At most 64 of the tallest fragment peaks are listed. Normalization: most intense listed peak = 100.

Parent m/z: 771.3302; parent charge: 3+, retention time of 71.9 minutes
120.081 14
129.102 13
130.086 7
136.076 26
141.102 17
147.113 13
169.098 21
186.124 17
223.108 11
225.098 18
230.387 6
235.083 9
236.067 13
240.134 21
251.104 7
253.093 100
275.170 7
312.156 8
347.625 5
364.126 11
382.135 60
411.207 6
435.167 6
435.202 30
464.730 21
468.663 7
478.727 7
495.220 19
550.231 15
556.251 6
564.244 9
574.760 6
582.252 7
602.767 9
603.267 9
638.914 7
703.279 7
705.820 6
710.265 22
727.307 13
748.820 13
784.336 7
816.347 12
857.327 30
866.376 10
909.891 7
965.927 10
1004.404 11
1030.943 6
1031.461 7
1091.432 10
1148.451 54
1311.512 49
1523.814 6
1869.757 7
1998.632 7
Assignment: DHEISYAK[+57.0215]YGSFFC[+57.0215]DC[+57.0215]GAK
Confidence: fairly high
Chemical formula: C101H142N26O33S2; Theoretical neutral mass: 2310.9674 Da; Matched intensity: 73%; Precursor neutral mass: 2310.969 Da; Stretches of unproven order: D1-H2, G17-A18
Peak assignments:
120.081 14 imm F
129.102 13 y1-H2O+
130.086 7 y1-NH3+
136.076 26 imm Y
141.102 17 unknown
147.113 13 y1+
169.098 21 unknown
186.124 17 unknown
223.108 11 internal SY-CO
225.098 18 a2+
230.387 6 unknown
235.083 9 b2-H2O+
236.067 13 unknown
240.134 21 unknown
251.104 7 internal SY
253.093 100 b2+
275.170 7 y3+
312.156 8 unknown
347.625 5 unknown
364.126 11 b3-H2O+
382.135 60 b3+
411.207 6 unknown
435.167 6 unknown
435.202 30 y4+
464.730 21 unknown
468.663 7 unknown
478.727 7 unknown
495.220 19 b4+
550.231 15 y5+
556.251 6 unknown
564.244 9 b5-H2O+
574.760 6 unknown
582.252 7 b5+
602.767 9 b10-NH3++
603.267 9 b10-NH3++ isotope
638.914 7 unknown
703.279 7 unknown
705.820 6 unknown
710.265 22 y6+
727.307 13 b6-H2O+
748.820 13 y12++
784.336 7 y13++
816.347 12 b7+
857.327 30 y7+
866.376 10 unknown
909.891 7 unknown
965.927 10 y16++
1004.404 11 y8+
1030.943 6 unknown
1031.461 7 unknown
1091.432 10 y9+
1148.451 54 y10+
1311.512 49 y11+
1523.814 6 unknown
1869.757 7 unknown
1998.632 7 unknown

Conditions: The proteins underwent trypsin digestion. Acquisition: HCD on Orbitrap Exploris 480.